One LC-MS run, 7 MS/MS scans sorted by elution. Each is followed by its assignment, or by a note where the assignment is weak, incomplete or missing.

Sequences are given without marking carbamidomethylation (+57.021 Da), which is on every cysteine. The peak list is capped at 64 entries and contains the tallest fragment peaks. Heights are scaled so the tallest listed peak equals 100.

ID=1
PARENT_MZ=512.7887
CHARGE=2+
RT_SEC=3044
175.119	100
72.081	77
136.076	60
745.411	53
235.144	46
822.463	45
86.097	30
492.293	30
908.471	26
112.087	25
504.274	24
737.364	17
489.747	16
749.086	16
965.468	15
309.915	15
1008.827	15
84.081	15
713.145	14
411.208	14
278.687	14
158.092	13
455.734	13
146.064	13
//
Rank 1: not identified

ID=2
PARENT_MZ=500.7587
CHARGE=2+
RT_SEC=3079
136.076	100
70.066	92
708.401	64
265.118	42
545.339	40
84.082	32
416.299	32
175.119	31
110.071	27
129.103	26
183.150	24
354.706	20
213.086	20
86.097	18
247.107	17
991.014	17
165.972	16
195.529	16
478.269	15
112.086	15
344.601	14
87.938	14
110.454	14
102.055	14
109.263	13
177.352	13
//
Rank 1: EYYELKR
Reliability: medium, 75%
Ions assigned:
175.119 y1
416.299 y3
545.339 y4
708.401 y5
354.706 y5²⁺
102.055 a1
265.118 a2
84.082 imm(K-NH3)
86.097 imm(L/I)
112.086 imm(R-NH3)
136.076 imm(Y)

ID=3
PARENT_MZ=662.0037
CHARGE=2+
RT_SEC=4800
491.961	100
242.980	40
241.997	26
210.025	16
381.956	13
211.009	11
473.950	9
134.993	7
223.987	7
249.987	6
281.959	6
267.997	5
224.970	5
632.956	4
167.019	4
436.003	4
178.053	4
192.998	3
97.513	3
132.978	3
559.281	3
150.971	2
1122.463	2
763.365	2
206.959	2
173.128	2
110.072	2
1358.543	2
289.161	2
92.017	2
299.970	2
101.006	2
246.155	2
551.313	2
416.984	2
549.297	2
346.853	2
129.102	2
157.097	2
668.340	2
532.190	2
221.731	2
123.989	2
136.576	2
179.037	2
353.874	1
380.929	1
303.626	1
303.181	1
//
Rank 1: none found

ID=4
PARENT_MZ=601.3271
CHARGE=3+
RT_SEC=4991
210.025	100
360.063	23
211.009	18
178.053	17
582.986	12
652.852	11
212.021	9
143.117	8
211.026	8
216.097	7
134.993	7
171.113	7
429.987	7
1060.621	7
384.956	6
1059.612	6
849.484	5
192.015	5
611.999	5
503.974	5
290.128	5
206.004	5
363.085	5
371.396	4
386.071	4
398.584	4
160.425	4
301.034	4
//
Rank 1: AVSQIDEPLSKTISGTR
Reliability: low, 60%
Ions assigned:
849.484 y8
1059.612 y10
171.113 b2
143.117 a2
1060.621 y10 M+1

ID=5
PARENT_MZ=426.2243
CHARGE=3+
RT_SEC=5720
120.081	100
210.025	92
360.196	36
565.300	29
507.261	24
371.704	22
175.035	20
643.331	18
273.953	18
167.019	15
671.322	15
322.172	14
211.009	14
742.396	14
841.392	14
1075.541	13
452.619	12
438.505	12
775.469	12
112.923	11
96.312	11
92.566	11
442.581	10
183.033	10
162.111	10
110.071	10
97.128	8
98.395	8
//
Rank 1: FFRGYVFGQR
Reliability: fairly high, 85%
Molecular formula: C62H85N17O13 | Share of listed intensity explained: 38% | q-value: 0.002
Ions assigned:
360.196 y3
507.261 y4
565.300 y9²⁺
671.322 b5
643.331 a5
120.081 imm(F)

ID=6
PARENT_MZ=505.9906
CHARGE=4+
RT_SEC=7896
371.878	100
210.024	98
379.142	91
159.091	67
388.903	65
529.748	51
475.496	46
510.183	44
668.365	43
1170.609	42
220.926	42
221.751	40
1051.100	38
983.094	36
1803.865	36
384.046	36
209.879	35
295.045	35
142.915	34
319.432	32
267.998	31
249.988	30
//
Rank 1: FCAMLDLLEEMNHRNK
Reliability: low, 60%
Ions assigned:
668.365 y5
379.142 b3
510.183 b4

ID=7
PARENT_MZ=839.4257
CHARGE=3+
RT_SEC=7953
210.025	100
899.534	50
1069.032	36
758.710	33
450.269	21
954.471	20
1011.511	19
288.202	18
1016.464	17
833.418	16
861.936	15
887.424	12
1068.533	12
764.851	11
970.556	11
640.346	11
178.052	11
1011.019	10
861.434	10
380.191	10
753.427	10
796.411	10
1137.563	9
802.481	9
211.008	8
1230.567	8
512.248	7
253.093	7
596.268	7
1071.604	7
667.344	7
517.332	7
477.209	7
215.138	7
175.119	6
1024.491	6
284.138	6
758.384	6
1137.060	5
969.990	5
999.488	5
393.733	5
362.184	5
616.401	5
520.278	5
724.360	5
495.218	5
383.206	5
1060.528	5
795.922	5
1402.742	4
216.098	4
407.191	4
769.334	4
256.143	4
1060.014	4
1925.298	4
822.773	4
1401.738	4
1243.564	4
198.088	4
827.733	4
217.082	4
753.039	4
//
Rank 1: KYDLFGYEVDTNTAPWVEKIK
Reliability: fairly high, 95%
Molecular formula: C118H174N26O35 | Share of listed intensity explained: 34% | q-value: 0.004
Ions assigned:
517.332 y4
616.401 y5
802.481 y6
899.534 y7
450.269 y7²⁺
970.556 y8
1071.604 y9
1401.738 y12
407.191 b3
520.278 b4
667.344 b5
724.360 b6
887.424 b7
1016.464 b8
1230.567 b10
764.851 b13-H2O²⁺
833.418 p-H2O³⁺
383.206 int(PWV)
512.248 int(PWVE)
640.346 int(PWVEK)
753.427 int(PWVEKI)
1402.742 y12 M+1

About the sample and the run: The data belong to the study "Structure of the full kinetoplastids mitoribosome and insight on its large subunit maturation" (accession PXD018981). Organisms in this study: Leishmania tarentolae and Trypanosoma cruzi cruzi. Protease: trypsin. For these measurements the instrument was Q Exactive.